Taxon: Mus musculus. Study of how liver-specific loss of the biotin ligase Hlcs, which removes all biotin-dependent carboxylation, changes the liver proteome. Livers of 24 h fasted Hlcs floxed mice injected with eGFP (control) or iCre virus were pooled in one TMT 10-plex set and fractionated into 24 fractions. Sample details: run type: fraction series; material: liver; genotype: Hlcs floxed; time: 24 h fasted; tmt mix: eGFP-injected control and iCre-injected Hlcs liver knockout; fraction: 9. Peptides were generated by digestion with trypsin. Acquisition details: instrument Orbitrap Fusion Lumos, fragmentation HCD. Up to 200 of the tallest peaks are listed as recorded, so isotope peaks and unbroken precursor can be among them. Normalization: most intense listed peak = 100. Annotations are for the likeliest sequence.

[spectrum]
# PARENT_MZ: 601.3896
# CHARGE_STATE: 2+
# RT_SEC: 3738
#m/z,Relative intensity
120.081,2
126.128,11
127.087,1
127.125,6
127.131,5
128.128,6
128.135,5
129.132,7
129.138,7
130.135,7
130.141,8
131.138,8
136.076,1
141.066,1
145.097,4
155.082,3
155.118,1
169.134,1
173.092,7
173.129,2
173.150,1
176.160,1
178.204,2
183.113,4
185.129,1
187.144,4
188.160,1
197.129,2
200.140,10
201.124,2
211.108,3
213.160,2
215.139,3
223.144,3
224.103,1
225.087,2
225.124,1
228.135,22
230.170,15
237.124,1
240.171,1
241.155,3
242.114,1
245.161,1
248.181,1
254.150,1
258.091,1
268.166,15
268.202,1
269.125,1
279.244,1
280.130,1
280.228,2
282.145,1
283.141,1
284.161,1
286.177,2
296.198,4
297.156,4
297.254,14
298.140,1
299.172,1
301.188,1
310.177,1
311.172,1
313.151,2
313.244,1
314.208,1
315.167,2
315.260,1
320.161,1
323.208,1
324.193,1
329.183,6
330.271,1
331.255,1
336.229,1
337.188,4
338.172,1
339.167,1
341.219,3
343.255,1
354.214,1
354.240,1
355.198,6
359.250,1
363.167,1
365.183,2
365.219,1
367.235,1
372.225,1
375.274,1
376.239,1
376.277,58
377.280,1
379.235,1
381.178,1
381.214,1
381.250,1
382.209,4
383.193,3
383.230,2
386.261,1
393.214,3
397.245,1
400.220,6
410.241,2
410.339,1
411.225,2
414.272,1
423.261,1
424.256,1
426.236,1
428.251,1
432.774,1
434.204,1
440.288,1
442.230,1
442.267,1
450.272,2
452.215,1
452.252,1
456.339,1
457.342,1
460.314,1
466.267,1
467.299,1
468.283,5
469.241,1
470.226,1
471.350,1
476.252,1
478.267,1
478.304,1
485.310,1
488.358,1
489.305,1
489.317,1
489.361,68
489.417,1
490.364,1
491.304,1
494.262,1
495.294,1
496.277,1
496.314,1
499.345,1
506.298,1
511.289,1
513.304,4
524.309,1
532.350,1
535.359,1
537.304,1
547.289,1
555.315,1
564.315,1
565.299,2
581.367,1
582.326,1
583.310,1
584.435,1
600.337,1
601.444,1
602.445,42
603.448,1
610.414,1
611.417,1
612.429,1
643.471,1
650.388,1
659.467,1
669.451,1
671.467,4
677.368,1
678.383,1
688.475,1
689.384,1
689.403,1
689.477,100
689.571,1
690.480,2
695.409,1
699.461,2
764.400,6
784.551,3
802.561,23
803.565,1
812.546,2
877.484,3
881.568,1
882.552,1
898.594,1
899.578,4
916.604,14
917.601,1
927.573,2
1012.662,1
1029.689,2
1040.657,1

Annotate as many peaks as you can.
689.477 y(4)+, 489.361 y(2)+, 376.277 y(1)+, 802.561 y(5)+, 228.135 internal-LN, 230.170 tag ion, 268.166 b(3)-H2O+, 916.604 y(6)+, 126.128 reporter ion, 200.140 internal-LN-CO, 130.141 reporter ion, 131.138 reporter ion, 173.092 b(2)+, 129.138 reporter ion, 129.132 reporter ion, 130.135 reporter ion, 127.125 reporter ion, 128.128 reporter ion, 400.220 b(4)+, 329.183 internal-TLN, 128.135 reporter ion, 127.131 reporter ion, 671.467 y(4)-H2O+, 145.097 a(2)+, 382.209 b(4)-H2O+, 297.156 internal-NLS-H2O, 899.578 y(6)-NH3+, 513.304 b(5)+, 187.144 internal-TL-CO, 296.198 internal-LSL-H2O, 183.113 internal-LS-H2O, 155.082 b(2)-H2O+, 341.219 internal-LNL, 215.139 internal-TL, 383.193 b(4)-NH3+, 784.551 y(5)-H2O+, 201.124 internal-LS, 286.177 b(3)+, 315.167 internal-NLS, 1029.689 y(7)+, 690.480 y(4)+ isotope, 197.129 internal-TL-H2O, 173.129 internal-LS-CO, 583.310 b(6)-NH3+, 442.267 internal-TLNL, 311.172 internal-TLN-H2O, 582.326 b(6)-H2O+, 1012.662 y(7)-NH3+, 372.225 a(4)+, 496.277 b(5)-NH3+, 495.294 b(5)-H2O+, 485.310 a(5)+, 359.250 y(1)-NH3+, 898.594 y(6)-H2O+, 314.208 internal-LSL, 428.251 internal-LNLS, 490.364 y(2)+ isotope, 695.409 b(7)-H2O+, 471.350 y(2)-H2O+, 584.435 y(3)-H2O+, 377.280 y(1)+ isotope, 803.565 y(5)+ isotope, 917.601 y(6)+ isotope

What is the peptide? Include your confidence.
ATLNLSLLK(+229.16)
Probability: 99%

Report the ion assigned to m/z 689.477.
Peak m/z 689.477 -> y(4)+: the last 4 residues (SLLK), charge 1+.

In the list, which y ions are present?
y1, y2, y4, y5, y6 and y7.